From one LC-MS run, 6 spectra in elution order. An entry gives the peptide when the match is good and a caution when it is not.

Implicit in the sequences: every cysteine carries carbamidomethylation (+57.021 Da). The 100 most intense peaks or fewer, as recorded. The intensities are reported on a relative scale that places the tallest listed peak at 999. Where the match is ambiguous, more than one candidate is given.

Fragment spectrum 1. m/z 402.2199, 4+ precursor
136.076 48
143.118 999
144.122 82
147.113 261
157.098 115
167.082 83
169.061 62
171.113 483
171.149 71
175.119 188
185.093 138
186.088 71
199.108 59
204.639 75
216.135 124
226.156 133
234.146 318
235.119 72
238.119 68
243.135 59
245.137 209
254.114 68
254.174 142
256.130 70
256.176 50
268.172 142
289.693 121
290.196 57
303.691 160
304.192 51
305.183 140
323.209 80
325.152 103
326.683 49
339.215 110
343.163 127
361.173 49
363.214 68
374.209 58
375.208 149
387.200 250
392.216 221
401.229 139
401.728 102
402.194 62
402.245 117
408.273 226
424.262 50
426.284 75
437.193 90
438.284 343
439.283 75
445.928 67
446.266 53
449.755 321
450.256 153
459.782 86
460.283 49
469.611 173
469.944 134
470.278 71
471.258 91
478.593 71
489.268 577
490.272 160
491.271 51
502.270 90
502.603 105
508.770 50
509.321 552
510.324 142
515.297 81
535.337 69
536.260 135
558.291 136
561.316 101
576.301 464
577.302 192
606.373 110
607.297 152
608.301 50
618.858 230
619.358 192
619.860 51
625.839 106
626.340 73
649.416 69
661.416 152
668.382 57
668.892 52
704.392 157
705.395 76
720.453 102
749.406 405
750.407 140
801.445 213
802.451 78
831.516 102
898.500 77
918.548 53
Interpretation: GQAVELMKPHKPDR - fairly high
Modified residues: none | Elemental formula: C69H116N22O20S | Intensity explained: 12% | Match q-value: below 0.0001
Peak labels: 175.119 = y(1)+ | 387.200 = y(3)+ | 515.297 = y(4)+ | 326.683 = y(5)++ | 749.406 = y(6)+ | 375.208 = y(6)++ | 561.316 = y(9)++ | 625.839 = y(10)++ | 186.088 = b(2)+ | 169.061 = b(2)-NH3+ | 626.340 = y(10)++ 13C | 750.407 = y(6)+ 13C

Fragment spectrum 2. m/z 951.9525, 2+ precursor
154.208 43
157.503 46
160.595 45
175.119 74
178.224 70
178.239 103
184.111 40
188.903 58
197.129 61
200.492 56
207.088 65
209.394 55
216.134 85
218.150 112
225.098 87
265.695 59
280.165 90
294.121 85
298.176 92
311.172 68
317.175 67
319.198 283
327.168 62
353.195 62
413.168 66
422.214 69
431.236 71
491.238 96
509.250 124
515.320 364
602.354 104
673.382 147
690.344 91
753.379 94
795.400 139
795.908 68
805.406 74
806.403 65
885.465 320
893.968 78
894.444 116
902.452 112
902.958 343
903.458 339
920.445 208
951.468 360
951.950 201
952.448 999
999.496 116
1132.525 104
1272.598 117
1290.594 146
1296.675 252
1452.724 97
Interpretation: KSHSS(+79.97)PSLNPDASPVTAK - medium; alternatively KSHS(+79.97)SPSLNPDASPVTAK - very low
Localization is not certain.
Peak labels, assuming the first: 218.150 = y(2)+ | 319.198 = y(3)+ | 515.320 = y(5)+ | 602.354 = y(6)+ | 673.382 = y(7)+ | 885.465 = y(9)+ | 999.496 = y(10)+ | 1296.675 = y(13)+ | 216.134 = b(2)+ | 353.195 = b(3)+ | 1452.724 = y(15)-H3PO4+ | 795.400 = y(16)-H3PO4++ | 422.214 = b(4)-H2O+ | 509.250 = b(5)-H3PO4+ | 920.445 = b(9)-H3PO4+ | 1132.525 = b(11)-H3PO4+ | 1290.594 = b(13)-H3PO4+ | 902.958 = prec-H3PO4++ | 951.950 = prec++ | 197.129 = internal-PV | 207.088 = internal-SH-H2O | 225.098 = internal-SH | 280.165 = internal-PSL-H2O | 298.176 = internal-PSL | 795.908 = y(16)-H3PO4++ 13C | 903.458 = prec-H3PO4++ 13C

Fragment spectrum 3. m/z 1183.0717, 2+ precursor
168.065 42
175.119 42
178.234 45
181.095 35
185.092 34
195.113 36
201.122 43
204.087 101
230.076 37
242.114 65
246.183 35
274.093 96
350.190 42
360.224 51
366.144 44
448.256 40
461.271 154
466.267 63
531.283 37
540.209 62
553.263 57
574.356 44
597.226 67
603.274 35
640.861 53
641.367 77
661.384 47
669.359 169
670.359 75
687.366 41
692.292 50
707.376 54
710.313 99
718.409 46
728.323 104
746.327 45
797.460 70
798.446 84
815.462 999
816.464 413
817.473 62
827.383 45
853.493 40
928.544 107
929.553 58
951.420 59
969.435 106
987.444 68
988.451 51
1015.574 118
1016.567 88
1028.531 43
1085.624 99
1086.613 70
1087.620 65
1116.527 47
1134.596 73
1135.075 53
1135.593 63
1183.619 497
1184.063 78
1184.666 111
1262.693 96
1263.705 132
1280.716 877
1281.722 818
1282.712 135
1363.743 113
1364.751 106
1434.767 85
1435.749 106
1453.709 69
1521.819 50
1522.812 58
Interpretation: GDGGSTTGLSAT(+79.97)PPASLPGSLTNVK - medium; alternatively GDGGSTTGLS(+79.97)ATPPASLPGSLTNVK - very low
Localization is not certain.
Peak labels, assuming the first: 246.183 = y(2)+ | 360.224 = y(3)+ | 461.271 = y(4)+ | 574.356 = y(5)+ | 661.384 = y(6)+ | 718.409 = y(7)+ | 815.462 = y(8)+ | 928.544 = y(9)+ | 1015.574 = y(10)+ | 1086.613 = y(11)+ | 1280.716 = y(13)+ | 640.861 = y(13)++ | 230.076 = b(3)+ | 746.327 = b(9)+ | 1262.693 = y(13)-H2O+ | 1263.705 = y(13)-NH3+ | 1363.743 = y(14)-H3PO4+ | 1521.819 = y(16)-H3PO4+ | 728.323 = b(9)-H2O+ | 987.444 = b(12)-H3PO4+ | 195.113 = internal-PP | 201.122 = internal-LS | 242.114 = internal-PGS | 466.267 = internal-PPASL | 641.367 = y(13)++ 13C | 816.464 = y(8)+ 13C | 817.473 = y(8)+ 13C2 | 929.553 = y(9)+ 13C | 988.451 = b(12)-H3PO4+ 13C | 1087.620 = y(11)+ 13C | 1281.722 = y(13)+ 13C | 1364.751 = y(14)-H3PO4+ 13C | 1522.812 = y(16)-H3PO4+ 13C

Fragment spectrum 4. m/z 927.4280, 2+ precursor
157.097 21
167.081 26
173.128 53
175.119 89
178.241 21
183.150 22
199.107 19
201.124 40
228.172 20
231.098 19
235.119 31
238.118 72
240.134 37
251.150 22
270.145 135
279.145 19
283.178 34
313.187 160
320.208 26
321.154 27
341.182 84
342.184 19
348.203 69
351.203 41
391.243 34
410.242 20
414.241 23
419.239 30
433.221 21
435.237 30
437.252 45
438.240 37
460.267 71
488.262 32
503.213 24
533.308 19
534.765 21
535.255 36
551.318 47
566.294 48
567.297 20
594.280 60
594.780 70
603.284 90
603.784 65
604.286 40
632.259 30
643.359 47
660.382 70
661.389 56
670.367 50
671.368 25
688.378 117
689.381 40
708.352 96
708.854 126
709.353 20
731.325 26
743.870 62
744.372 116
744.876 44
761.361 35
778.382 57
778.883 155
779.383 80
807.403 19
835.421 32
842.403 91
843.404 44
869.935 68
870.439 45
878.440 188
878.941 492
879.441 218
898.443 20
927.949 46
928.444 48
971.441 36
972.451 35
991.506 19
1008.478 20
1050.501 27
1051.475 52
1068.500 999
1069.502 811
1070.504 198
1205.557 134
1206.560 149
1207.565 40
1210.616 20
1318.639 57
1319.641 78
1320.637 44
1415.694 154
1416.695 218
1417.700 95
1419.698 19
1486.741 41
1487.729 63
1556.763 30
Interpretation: SLS(+79.97)APLHPEFEEVYR - high
Modified residues: phosphorylation on S3 | Elemental formula: C81H121N20O28P | Intensity explained: 66% | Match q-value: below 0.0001
Peak labels: 175.119 = y(1)+ | 437.252 = y(3)+ | 566.294 = y(4)+ | 842.403 = y(6)+ | 971.441 = y(7)+ | 1068.500 = y(8)+ | 1205.557 = y(9)+ | 603.284 = y(9)++ | 1318.639 = y(10)+ | 1415.694 = y(11)+ | 708.352 = y(11)++ | 1486.741 = y(12)+ | 743.870 = y(12)++ | 201.124 = b(2)+ | 321.154 = y(2)-NH3+ | 419.239 = y(3)-H2O+ | 1050.501 = y(8)-H2O+ | 1051.475 = y(8)-NH3+ | 594.280 = y(9)-H2O++ | 778.382 = y(13)-H3PO4++ | 270.145 = b(3)-H3PO4+ | 341.182 = b(4)-H3PO4+ | 438.240 = b(5)-H3PO4+ | 551.318 = b(6)-H3PO4+ | 688.378 = b(7)-H3PO4+ | 1319.641 = b(12)-H3PO4+ | 173.128 = a(2)+ | 878.440 = prec-H3PO4++ | 235.119 = internal-HP | 251.150 = internal-LH | 348.203 = internal-PLH | 503.213 = internal-PEFE | 632.259 = internal-PEFEE | 731.325 = internal-PEFEEV | 342.184 = b(4)-H3PO4+ 13C | 567.297 = y(4)+ 13C | 594.780 = y(9)-H2O++ 13C | 603.784 = y(9)++ 13C | 604.286 = y(9)++ 13C2 | 689.381 = b(7)-H3PO4+ 13C | 708.854 = y(11)++ 13C | 709.353 = y(11)++ 13C2 | 843.404 = y(6)+ 13C | 972.451 = y(7)+ 13C | 1069.502 = y(8)+ 13C | 1070.504 = y(8)+ 13C2 | 1206.560 = y(9)+ 13C | 1207.565 = y(9)+ 13C2 | 1320.637 = b(12)-H3PO4+ 13C | 1416.695 = y(11)+ 13C | 1417.700 = y(11)+ 13C2

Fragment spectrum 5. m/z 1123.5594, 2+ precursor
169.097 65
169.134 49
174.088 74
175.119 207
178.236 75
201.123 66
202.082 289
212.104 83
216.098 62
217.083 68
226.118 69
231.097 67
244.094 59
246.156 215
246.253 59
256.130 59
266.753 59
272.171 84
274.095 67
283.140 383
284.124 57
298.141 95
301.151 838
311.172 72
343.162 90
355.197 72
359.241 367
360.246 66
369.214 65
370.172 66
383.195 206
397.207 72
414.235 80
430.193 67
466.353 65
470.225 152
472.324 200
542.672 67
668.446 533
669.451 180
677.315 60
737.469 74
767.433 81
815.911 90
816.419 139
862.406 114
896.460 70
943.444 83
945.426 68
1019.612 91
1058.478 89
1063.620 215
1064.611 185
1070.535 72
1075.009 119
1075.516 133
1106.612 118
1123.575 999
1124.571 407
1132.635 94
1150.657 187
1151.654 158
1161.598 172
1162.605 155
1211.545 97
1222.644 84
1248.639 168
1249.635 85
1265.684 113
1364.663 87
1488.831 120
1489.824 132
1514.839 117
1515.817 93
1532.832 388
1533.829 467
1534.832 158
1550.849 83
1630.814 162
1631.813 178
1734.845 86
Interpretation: NSVLSDPGLDSPQTS(+79.97)PVILAR - high
Modified residues: phosphorylation on S15 | Elemental formula: C93H157N26O36P | Intensity explained: 57%
Peak labels: 175.119 = y(1)+ | 246.156 = y(2)+ | 359.241 = y(3)+ | 472.324 = y(4)+ | 668.446 = y(6)+ | 1161.598 = y(10)+ | 1248.639 = y(11)+ | 1630.814 = y(15)+ | 815.911 = y(15)++ | 202.082 = b(2)+ | 301.151 = b(3)+ | 414.235 = b(4)+ | 737.469 = y(7)-H3PO4+ | 1063.620 = y(10)-H3PO4+ | 1150.657 = y(11)-H3PO4+ | 1265.684 = y(12)-H3PO4+ | 1532.832 = y(15)-H3PO4+ | 283.140 = b(3)-H2O+ | 284.124 = b(3)-NH3+ | 397.207 = b(4)-NH3+ | 174.088 = a(2)+ | 201.123 = internal-LS | 226.118 = internal-PQ | 383.195 = internal-DPGL | 470.225 = internal-PGLDS | 360.246 = y(3)+ 13C | 669.451 = y(6)+ 13C | 816.419 = y(15)++ 13C | 1151.654 = y(11)-H3PO4+ 13C | 1162.605 = y(10)+ 13C | 1249.635 = y(11)+ 13C | 1533.829 = y(15)-H3PO4+ 13C | 1534.832 = y(15)-H3PO4+ 13C2 | 1631.813 = y(15)+ 13C

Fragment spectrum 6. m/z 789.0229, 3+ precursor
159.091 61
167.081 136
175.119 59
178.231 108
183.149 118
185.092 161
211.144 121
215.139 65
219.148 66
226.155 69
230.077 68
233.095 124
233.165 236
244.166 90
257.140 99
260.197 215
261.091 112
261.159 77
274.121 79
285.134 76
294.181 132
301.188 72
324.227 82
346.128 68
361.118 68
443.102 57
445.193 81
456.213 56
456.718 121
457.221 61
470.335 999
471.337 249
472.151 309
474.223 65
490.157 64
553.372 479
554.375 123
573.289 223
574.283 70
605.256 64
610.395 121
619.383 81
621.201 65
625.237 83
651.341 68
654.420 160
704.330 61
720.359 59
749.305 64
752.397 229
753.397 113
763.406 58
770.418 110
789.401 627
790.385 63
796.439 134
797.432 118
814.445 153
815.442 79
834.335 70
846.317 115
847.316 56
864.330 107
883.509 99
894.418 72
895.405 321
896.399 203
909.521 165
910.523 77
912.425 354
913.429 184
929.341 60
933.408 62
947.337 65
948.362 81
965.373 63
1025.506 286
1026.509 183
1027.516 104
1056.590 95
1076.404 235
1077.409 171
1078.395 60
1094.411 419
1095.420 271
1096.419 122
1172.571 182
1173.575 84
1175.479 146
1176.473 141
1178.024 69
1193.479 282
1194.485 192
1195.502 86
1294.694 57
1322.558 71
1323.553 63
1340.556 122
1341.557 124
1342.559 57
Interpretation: EMNDMKDTEVFICTT(+79.97)PLLK - high
Modified residues: phosphorylation on T15 | Elemental formula: C98H162N23O36PS3 | Intensity explained: 69% | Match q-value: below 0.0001
Peak labels: 260.197 = y(2)+ | 470.335 = y(4)+ | 651.341 = y(5)+ | 752.397 = y(6)+ | 912.425 = y(7)+ | 456.718 = y(7)++ | 1025.506 = y(8)+ | 1172.571 = y(9)+ | 261.091 = b(2)+ | 490.157 = b(4)+ | 621.201 = b(5)+ | 749.305 = b(6)+ | 864.330 = b(7)+ | 965.373 = b(8)+ | 1094.411 = b(9)+ | 1193.479 = b(10)+ | 1340.556 = b(11)+ | 948.362 = b(15)++ | 553.372 = y(5)-H3PO4+ | 654.420 = y(6)-H3PO4+ | 814.445 = y(7)-H3PO4+ | 894.418 = y(7)-H2O+ | 895.405 = y(7)-NH3+ | 472.151 = b(4)-H2O+ | 846.317 = b(7)-H2O+ | 1076.404 = b(9)-H2O+ | 1175.479 = b(10)-H2O+ | 1322.558 = b(11)-H2O+ | 233.095 = a(2)+ | 183.149 = internal-PL-CO | 211.144 = internal-PL | 230.077 = internal-ND | 233.165 = internal-FI-CO | 261.159 = internal-FI | 274.121 = internal-IC | 324.227 = internal-PLL | 346.128 = internal-DTE | 361.118 = internal-MND | 443.102 = internal-CTT(+79.97) | 445.193 = internal-DTEV | 474.223 = internal-KDTE | 457.221 = y(7)++ 13C | 471.337 = y(4)+ 13C | 554.375 = y(5)-H3PO4+ 13C | 753.397 = y(6)+ 13C | 815.442 = y(7)-H3PO4+ 13C | 847.316 = b(7)-H2O+ 13C | 913.429 = y(7)+ 13C | 1026.509 = y(8)+ 13C | 1027.516 = y(8)+ 13C2 | 1077.409 = b(9)-H2O+ 13C | 1095.420 = b(9)+ 13C | 1096.419 = b(9)+ 13C2 | 1173.575 = y(9)+ 13C | 1176.473 = b(10)-H2O+ 13C | 1194.485 = b(10)+ 13C | 1323.553 = b(11)-H2O+ 13C | 1341.557 = b(11)+ 13C | 1342.559 = b(11)+ 13C2

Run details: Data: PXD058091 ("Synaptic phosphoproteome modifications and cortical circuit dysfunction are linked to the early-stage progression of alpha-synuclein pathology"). Species: Mus musculus. Cortex homogenized in ammonium bicarbonate with inhibitors, acetone precipitated, reduced/alkylated (iodoethanol), barocycler trypsin digestion, C18 desalting, PolyMAC phosphopeptide enrichment; nanoLC C18 160-min gradient, Orbitrap Fusion Lumos DDA HCD. Sample details: strain: C57; material: sensorimotor cortex homogenate; treatment: alpha-synuclein preformed fibrils; time: 3 months post-injection; extract: phosphopeptide enrichment (PolyMAC). enzyme=trypsin. The spectra come from Orbitrap Fusion Lumos, and fragmentation was by HCD.